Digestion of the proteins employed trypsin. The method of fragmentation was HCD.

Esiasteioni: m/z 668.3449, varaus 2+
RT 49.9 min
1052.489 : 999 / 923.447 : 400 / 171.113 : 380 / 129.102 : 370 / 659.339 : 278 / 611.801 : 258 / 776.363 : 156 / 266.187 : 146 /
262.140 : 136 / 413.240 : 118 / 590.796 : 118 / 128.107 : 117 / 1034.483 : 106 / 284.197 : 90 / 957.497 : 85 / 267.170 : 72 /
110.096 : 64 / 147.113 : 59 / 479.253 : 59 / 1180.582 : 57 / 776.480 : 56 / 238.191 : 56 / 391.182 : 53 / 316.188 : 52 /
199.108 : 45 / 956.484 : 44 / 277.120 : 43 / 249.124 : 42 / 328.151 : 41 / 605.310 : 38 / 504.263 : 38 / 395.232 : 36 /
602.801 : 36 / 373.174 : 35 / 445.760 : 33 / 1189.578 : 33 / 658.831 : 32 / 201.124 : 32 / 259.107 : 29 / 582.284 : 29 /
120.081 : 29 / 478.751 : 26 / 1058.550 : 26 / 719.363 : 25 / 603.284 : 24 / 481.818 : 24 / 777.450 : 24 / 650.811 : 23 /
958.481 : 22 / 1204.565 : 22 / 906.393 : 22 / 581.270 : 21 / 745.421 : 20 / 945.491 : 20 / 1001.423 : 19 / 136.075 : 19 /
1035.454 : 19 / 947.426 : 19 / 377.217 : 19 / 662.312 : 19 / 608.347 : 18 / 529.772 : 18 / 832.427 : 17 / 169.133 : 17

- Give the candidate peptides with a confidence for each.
  (ac)-LKEFGNTLEDK, 0.99

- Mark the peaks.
  1052.489: y9, 923.447: y8, 129.102: y1-H2O, 659.339: precursor-H2O++, 266.187: b2-H2O, 262.140: y2, 413.240: b3, 590.796: y10++, 128.107: a1, 1034.483: y9-H2O, 284.197: b2, 267.170: b2-NH3, 147.113: y1, 1180.582: y10, 391.182: y3, 277.120: int(EF), 249.124: int(EF-CO), 605.310: y5, 504.263: y4, 395.232: b3-H2O, 373.174: y3-H2O, 1189.578: b10, 259.107: int(EF-H2O), 582.284: y10-NH3++, 120.081: imm(F), 719.363: y6, 1035.454: y9-NH3, 832.427: b7

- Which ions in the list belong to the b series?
  b2, b3, b7 and b10.

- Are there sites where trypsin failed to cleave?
  Cleavage did not occur after K2; the total is 1.

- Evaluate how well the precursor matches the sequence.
  Against the calculated m/z of 668.3432, the error is +2.6 ppm.

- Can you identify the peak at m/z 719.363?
  The ion y6 accounts for m/z 719.363: the last 6 residues (NTLEDK), charge 1+.